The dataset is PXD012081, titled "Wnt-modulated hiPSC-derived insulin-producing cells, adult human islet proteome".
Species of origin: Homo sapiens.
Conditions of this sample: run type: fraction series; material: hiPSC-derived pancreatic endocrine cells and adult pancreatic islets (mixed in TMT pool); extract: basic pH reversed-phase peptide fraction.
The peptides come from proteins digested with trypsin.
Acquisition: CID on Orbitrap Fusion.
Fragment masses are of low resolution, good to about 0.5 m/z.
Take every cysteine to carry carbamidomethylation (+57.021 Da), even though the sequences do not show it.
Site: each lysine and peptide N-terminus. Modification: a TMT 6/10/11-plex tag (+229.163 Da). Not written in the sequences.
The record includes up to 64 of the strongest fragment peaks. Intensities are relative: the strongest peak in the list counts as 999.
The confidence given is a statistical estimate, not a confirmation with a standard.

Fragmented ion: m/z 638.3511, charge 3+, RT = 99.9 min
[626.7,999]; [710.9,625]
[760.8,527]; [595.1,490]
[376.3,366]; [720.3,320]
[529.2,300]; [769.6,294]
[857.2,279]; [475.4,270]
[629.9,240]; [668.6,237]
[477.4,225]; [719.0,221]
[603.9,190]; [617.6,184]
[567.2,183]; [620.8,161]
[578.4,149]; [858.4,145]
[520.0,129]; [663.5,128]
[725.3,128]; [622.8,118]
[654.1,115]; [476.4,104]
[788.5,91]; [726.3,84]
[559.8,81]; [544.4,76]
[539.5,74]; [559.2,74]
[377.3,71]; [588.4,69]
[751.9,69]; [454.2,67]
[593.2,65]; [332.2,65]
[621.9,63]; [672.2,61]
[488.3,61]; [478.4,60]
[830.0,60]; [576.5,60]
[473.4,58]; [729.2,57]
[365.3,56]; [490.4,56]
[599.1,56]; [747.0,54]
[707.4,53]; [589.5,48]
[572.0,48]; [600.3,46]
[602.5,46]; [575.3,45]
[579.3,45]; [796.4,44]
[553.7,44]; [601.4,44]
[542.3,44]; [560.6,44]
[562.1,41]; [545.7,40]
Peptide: ADVDVQPYAFTTK (prob. 99%)
Elemental formula: C82[13C]8H139N17[15N]2O26 | Mass error: -1.7 ppm | Matched intensity: 34% | Cleavages seen: 7 of 12 | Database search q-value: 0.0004 | From protein: GTP-binding protein 4 (GTPBP4, Q9BZE4) | Location: 191-203 | Species: Homo sapiens | Stretches of unproven order: A1-V5, P7-Y8
Peak annotations:
[626.7,999] <unassigned>; [710.9,625] <unassigned>
[760.8,527] <unassigned>; [595.1,490] <b9++>
[376.3,366] <y1>; [720.3,320] <unassigned>
[529.2,300] <y7++>; [769.6,294] <b12++>
[857.2,279] <b6>; [475.4,270] <unassigned>
[629.9,240] <unassigned>; [668.6,237] <b10++>
[477.4,225] <y2>; [719.0,221] <b11++>
[603.9,190] <unassigned>; [617.6,184] <unassigned>
[567.2,183] <unassigned>; [620.8,161] <unassigned>
[578.4,149] <y3>; [858.4,145] <b6 isotope>
[520.0,129] <unassigned>; [663.5,128] <unassigned>
[725.3,128] <y4>; [622.8,118] <unassigned>
[654.1,115] <unassigned>; [476.4,104] <unassigned>
[788.5,91] <unassigned>; [726.3,84] <unassigned>
[559.8,81] <unassigned>; [544.4,76] <unassigned>
[539.5,74] <unassigned>; [559.2,74] <unassigned>
[377.3,71] <y1 isotope>; [588.4,69] <unassigned>
[751.9,69] <unassigned>; [454.2,67] <unassigned>
[593.2,65] <unassigned>; [332.2,65] <unassigned>
[621.9,63] <unassigned>; [672.2,61] <unassigned>
[488.3,61] <unassigned>; [478.4,60] <y2 isotope>
[830.0,60] <unassigned>; [576.5,60] <unassigned>
[473.4,58] <unassigned>; [729.2,57] <b5>
[365.3,56] <unassigned>; [490.4,56] <unassigned>
[599.1,56] <unassigned>; [747.0,54] <unassigned>
[707.4,53] <y4-H2O>; [589.5,48] <unassigned>
[572.0,48] <unassigned>; [600.3,46] <unassigned>
[602.5,46] <unassigned>; [575.3,45] <unassigned>
[579.3,45] <y3 isotope>; [796.4,44] <y5>
[553.7,44] <unassigned>; [601.4,44] <unassigned>
[542.3,44] <unassigned>; [560.6,44] <unassigned>
[562.1,41] <unassigned>; [545.7,40] <unassigned>